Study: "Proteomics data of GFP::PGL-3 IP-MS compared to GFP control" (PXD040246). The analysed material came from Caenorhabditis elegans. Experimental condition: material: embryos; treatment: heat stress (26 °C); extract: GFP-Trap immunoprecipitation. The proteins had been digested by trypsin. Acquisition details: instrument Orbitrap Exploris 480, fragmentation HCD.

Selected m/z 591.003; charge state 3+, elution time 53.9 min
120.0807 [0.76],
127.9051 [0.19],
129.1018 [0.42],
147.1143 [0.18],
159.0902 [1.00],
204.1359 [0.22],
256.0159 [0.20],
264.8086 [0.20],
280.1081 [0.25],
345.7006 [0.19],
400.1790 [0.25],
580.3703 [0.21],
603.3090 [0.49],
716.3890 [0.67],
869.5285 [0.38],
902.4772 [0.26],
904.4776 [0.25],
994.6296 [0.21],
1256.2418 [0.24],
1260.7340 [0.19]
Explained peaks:
120.0807	F immonium
129.1018	y1-H2O
147.1143	y1
159.0902	W immonium
204.1359	y2
580.3703	b5
603.3090	y6
716.3890	y7
869.5285	b8
902.4772	y8
Shortlist:
1. LQKPIAFAWIDNAVGK | 90%
Modified residues: none
Formula: C84H131N21O21
Monoisotopic mass: 1769.9828 Da
Matched intensity: 68%
Source protein: Dimethylglycine dehydrogenase, mitochondrial (CELE_Y37E3.17, A0A486WWC6)
Position in protein: 798-813
Measured neutral mass: 1769.987 Da